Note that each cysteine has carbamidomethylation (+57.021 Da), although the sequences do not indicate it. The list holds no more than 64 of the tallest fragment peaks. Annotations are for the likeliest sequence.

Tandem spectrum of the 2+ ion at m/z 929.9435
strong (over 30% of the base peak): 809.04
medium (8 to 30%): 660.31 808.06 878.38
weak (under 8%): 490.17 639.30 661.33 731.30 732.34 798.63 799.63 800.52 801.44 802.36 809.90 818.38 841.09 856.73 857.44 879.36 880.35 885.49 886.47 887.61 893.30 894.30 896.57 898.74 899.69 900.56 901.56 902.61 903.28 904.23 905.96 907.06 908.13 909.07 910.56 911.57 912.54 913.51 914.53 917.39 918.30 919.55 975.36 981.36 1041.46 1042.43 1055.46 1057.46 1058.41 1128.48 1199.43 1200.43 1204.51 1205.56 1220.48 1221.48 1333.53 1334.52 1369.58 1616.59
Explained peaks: no assignments
Peptide call: unassigned

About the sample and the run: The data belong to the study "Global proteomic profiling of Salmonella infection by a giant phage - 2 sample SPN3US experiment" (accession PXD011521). Digestion protease: trypsin. Acquired on LTQ Orbitrap Velos. Fragment masses are of low resolution, good to about 0.5 m/z.